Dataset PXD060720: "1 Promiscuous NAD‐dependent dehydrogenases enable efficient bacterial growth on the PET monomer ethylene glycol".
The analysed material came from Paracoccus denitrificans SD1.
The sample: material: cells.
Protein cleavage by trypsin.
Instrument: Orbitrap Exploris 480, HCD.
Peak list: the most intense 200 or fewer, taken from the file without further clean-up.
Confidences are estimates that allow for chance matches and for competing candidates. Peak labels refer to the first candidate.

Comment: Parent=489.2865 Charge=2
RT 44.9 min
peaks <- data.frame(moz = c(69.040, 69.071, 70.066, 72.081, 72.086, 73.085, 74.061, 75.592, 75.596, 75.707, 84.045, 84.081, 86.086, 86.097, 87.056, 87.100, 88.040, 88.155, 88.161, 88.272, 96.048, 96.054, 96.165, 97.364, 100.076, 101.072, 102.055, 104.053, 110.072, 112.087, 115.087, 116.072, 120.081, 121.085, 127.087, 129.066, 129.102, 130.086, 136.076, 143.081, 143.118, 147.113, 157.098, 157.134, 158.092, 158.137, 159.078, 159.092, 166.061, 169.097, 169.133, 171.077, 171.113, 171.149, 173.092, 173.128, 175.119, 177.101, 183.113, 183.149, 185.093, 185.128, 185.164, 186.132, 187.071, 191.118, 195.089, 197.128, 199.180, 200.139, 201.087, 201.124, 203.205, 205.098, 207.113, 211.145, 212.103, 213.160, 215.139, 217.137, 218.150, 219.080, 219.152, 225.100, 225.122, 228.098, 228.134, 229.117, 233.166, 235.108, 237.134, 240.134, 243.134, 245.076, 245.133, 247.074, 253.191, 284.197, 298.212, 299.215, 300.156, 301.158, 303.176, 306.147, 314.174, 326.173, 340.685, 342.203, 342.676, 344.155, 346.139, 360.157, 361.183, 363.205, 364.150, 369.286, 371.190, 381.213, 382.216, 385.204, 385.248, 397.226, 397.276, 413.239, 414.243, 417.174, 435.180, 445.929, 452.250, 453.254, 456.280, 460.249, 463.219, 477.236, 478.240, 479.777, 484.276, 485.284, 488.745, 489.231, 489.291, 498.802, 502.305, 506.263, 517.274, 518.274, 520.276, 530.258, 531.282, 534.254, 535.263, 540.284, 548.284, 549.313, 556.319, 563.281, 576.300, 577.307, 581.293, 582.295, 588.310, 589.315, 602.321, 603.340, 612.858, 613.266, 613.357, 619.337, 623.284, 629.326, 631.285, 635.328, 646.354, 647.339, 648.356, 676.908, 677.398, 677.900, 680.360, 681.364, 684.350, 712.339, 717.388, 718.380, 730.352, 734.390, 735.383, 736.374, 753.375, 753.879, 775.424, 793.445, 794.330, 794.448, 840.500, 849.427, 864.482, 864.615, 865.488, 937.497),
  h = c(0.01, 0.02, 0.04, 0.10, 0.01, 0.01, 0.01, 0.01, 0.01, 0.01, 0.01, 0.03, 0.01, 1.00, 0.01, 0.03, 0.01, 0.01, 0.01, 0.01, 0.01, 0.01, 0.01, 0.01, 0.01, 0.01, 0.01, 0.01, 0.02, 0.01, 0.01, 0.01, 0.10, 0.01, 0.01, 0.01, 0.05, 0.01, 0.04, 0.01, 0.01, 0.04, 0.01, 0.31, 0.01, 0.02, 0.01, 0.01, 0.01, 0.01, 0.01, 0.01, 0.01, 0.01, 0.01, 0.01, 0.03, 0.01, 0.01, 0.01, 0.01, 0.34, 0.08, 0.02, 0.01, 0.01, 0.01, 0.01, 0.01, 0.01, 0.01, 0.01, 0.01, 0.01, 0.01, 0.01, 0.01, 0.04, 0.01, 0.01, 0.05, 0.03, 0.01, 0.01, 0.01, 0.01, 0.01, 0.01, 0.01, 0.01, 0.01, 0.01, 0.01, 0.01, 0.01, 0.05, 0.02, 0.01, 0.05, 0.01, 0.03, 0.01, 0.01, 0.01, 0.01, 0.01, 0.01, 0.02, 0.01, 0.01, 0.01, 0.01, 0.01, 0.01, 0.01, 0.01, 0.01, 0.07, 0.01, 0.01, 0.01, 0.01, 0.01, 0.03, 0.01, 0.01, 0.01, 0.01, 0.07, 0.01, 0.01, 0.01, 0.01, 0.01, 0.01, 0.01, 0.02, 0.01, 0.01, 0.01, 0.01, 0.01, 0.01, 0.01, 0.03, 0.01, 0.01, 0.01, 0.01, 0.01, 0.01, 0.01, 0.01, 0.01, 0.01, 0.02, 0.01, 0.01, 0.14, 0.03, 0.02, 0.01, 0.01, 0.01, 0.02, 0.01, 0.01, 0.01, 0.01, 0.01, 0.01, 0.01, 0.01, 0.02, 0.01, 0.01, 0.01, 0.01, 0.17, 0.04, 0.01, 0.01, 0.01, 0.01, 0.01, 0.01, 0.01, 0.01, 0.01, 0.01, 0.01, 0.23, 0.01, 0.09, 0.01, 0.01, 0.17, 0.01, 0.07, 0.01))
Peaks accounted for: 72.081 [immonium V]; 73.085 [immonium V 13C]; 84.045 [immonium E-H2O]; 84.081 [immonium K-NH3]; 86.097 [immonium L/I]; 87.100 [immonium L/I 13C]; 102.055 [immonium E]; 129.102 [y1-H2O]; 130.086 [y1-NH3]; 136.076 [immonium Y]; 147.113 [y1]; 157.134 [a2]; 158.137 [a2 13C]; 173.092 [internal-EA-CO]; 185.128 [b2]; 185.164 [internal-LV-CO]; 186.132 [b2 13C]; 200.139 [y2-H2O]; 201.087 [internal-EA]; 201.124 [y2-NH3]; 207.113 [internal-AY-CO]; 213.160 [internal-LV]; 218.150 [y2]; 219.152 [y2 13C]; 229.117 [internal-VE]; 235.108 [internal-AY]; 284.197 [internal-ALV]; 298.212 [b3]; 299.215 [b3 13C]; 300.156 [internal-VEA]; 301.158 [internal-VEA 13C]; 306.147 [internal-AYA]; 340.685 [y6++]; 342.203 [internal-LVE]; 346.139 [internal-EAY-H2O]; 363.205 [y3-H2O]; 364.150 [internal-EAY]; 381.213 [y3]; 382.216 [y3 13C]; 397.226 [y7++]; 413.239 [internal-ALVE]; 414.243 [internal-ALVE 13C]; 452.250 [y4]; 453.254 [y4 13C]; 463.219 [internal-VEAY]; 563.281 [y5-H2O]; 581.293 [y5]; 582.295 [y5 13C]; 680.360 [y6]; 681.364 [y6 13C]; 793.445 [y7]; 794.448 [y7 13C]; 864.482 [y8]; 865.488 [y8 13C]
Top candidate: IALVEAYAK, 99%
Mods: none | Elemental formula: C46H76N10O13 | Calculated monoisotopic mass: 976.5593 Da | Intensity explained: 77% | Cleavages seen: 8 of 8 | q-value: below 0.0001 | Protein match: Aconitate hydratase (Pden_4301, A1BA21) | Precursor neutral mass: 976.558 Da | Order taken from the database: none